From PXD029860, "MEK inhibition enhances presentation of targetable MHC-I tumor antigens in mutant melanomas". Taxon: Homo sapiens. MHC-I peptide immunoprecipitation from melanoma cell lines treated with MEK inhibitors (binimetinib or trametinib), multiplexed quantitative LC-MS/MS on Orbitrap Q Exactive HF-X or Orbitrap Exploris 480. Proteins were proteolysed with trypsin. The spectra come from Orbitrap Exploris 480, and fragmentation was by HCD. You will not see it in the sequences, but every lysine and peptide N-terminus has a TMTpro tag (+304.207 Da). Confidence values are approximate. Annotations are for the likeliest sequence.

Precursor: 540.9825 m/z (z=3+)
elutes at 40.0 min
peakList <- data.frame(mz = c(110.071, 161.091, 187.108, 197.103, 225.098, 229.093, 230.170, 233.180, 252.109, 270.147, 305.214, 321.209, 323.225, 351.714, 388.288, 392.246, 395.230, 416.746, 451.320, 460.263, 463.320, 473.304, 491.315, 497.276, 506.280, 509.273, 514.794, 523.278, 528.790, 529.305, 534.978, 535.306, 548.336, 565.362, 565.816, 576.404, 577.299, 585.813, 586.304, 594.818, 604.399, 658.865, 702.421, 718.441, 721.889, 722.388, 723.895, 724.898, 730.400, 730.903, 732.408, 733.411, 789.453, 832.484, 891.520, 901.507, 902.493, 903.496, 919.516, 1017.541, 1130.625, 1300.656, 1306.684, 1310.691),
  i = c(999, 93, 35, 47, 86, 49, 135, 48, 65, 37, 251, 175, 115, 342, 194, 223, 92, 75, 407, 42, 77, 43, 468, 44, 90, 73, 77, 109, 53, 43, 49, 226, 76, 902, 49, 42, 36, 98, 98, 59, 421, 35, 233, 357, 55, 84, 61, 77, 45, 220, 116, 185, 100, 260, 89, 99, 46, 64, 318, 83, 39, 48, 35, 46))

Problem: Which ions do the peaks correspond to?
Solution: 451.320 = y1, 565.362 = y2, 702.421 = y3, 351.714 = y3 2+, 789.453 = y4, 395.230 = y4 2+, 832.484 = b5, 919.516 = b6, 528.790 = b7 2+, 585.813 = b8 2+, 548.336 = y2-NH3, 901.507 = b6-H2O, 577.299 = b8-NH3 2+, 534.978 = p-H2O 3+, 535.306 = p-NH3 3+, 197.103 = int(SH-CO), 225.098 = int(SH), 252.109 = int(HN), 110.071 = imm(H), 305.214 = whole tag

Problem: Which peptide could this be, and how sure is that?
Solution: M[Oxidation]LPGLSHNK, high, 85%